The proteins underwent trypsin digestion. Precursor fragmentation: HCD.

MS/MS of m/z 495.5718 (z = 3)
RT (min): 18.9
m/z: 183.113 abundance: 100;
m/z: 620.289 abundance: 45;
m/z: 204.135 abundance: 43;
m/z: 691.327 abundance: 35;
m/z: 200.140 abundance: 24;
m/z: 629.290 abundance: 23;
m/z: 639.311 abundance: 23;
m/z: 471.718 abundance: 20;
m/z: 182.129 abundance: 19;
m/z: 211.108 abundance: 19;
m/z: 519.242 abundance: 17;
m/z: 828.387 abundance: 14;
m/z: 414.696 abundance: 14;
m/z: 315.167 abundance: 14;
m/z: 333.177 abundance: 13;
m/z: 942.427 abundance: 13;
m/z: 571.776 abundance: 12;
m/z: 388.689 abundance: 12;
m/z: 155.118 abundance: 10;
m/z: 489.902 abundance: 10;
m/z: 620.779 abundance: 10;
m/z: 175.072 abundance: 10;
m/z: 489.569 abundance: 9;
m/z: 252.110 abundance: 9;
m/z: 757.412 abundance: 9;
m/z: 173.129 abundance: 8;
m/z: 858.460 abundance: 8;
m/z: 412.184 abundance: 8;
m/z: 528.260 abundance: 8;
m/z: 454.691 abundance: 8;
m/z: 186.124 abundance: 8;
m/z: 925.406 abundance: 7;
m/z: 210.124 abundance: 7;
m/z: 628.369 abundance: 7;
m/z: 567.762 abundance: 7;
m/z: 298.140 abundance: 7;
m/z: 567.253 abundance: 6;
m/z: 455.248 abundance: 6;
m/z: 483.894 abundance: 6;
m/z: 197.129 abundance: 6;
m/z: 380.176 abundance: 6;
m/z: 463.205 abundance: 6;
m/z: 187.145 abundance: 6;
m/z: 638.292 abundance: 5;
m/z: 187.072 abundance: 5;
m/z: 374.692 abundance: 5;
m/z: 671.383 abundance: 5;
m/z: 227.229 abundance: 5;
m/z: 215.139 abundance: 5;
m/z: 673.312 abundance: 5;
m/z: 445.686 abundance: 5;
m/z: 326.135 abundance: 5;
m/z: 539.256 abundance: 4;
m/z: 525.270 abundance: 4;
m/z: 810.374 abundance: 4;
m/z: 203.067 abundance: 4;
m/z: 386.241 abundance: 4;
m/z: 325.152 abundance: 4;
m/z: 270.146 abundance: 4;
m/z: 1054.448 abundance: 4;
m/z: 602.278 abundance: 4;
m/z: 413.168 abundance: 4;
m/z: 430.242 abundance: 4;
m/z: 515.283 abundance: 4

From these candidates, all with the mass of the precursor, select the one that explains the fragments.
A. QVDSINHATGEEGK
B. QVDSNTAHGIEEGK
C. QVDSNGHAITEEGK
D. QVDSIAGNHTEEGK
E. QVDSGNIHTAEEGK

The answer is A. In terms of matched b and y ions, the counts are 12 for A, 5 for B, 5 for C, 7 for D and 5 for E.

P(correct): 99%
Explained peaks: int(DS-CO) at 175.072, y2-H2O at 186.124, int(GE) at 187.072, a2 at 200.140, int(DS) at 203.067, y2 at 204.135, b2-H2O at 210.124, b2-NH3 at 211.108, int(NH) at 252.110, a3 at 315.167, b3-H2O at 325.152, b3-NH3 at 326.135, y3 at 333.177, b7-H2O^2+ at 388.689, b4-H2O at 412.184, b4-NH3 at 413.168, y8^2+ at 414.696, y9-NH3^2+ at 463.205, y9^2+ at 471.718, p-H2O^3+ at 489.569, p-H2O^3+ 13C at 489.902, y5 at 519.242, b5-H2O at 525.270, y10^2+ at 528.260, b11-H2O^2+ at 567.762, y11^2+ at 571.776, y6-H2O at 602.278, y6 at 620.289, y12-NH3^2+ at 620.779, y12^2+ at 629.290, b6-H2O at 639.311, y7-H2O at 673.312, y7 at 691.327, y8-H2O at 810.374, y8 at 828.387, y9-NH3 at 925.406, y9 at 942.427